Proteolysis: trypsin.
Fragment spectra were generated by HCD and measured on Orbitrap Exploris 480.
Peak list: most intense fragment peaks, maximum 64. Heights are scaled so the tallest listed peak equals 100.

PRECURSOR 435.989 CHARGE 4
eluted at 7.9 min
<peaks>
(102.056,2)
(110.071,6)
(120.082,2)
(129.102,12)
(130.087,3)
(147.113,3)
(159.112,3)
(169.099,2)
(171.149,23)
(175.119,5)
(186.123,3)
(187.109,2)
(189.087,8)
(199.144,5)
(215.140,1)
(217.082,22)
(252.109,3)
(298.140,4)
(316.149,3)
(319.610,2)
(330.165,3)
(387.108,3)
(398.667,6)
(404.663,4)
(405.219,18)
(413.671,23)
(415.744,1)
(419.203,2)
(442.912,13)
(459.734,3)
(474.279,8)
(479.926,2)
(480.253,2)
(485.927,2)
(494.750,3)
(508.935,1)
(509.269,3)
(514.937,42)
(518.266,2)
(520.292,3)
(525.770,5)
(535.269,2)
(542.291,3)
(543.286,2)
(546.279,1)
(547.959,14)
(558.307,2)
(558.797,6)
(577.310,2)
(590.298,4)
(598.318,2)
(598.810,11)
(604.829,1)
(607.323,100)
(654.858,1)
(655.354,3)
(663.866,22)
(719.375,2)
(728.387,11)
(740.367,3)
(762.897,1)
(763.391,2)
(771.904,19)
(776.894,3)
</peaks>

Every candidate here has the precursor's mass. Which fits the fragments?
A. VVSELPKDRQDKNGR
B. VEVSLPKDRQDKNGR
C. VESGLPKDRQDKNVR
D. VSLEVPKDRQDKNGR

A: VVSELPKDRQDKNGR.

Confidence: 0.99
Explained peaks: {"Imm-E": 102.056, "VS-CO internal": 159.112, "VS-H2O internal": 169.099, "a2": 171.149, "y1": 175.119, "VS internal": 187.109, "SE-CO internal": 189.087, "b2": 199.144, "SE internal": 217.082, "VSE-H2O internal": 298.140, "VSE internal": 316.149, "y8+++": 330.165, "y10+++": 405.219, "y11+++": 442.912, "y4": 474.279, "y12+++": 485.927, "y8++": 494.750, "y13+++": 514.937, "y14+++": 547.959, "y9++": 558.797, "y10-H2O++": 598.318, "y10-NH3++": 598.810, "y10++": 607.323, "y11-H2O++": 654.858, "y11-NH3++": 655.354, "y11++": 663.866, "y12-H2O++": 719.375, "y12++": 728.387, "PKDRQD internal": 740.367, "y13-H2O++": 762.897, "y13-NH3++": 763.391, "y13++": 771.904}